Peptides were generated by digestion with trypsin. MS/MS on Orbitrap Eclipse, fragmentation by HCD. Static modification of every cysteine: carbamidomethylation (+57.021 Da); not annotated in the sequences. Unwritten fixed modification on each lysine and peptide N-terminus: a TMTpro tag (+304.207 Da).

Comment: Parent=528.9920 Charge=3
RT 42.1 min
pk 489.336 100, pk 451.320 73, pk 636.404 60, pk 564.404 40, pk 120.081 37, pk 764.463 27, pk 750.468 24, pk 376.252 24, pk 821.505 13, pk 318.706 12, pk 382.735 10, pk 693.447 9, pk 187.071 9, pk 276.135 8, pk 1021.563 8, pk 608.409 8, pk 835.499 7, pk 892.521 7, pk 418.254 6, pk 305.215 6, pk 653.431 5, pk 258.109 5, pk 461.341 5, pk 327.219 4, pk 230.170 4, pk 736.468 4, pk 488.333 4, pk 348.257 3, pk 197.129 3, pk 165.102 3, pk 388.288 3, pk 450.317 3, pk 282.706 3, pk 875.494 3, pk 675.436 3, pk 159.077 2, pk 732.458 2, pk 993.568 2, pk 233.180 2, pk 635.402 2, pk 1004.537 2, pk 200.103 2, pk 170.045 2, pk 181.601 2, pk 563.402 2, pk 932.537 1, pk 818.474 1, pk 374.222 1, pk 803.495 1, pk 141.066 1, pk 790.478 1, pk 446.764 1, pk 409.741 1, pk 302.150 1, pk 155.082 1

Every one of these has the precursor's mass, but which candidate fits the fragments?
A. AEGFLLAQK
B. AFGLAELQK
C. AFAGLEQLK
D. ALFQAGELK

D, namely ALFQAGELK. Match counts for b and y ions: 2 for A, 4 for B, 7 for C and 13 for D.

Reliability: very high, 99%
Explained peaks:
mz,ion
451.32,y1
564.40,y2
282.71,y2++
693.45,y3
750.47,y4
821.51,y5
376.25,b1
489.34,b2
636.40,b3
764.46,b4
835.50,b5
892.52,b6
1021.56,b7
675.44,y3-H2O
732.46,y4-H2O
803.50,y5-H2O
932.54,y6-NH3
818.47,b5-NH3
875.49,b6-NH3
1004.54,b7-NH3
348.26,a1
461.34,a2
608.41,a3
736.47,a4
993.57,a7
159.08,GE-CO internal
187.07,GE internal
200.10,QA internal
258.11,AGE internal
276.14,FQ internal
120.08,imm. F
305.22,intact tag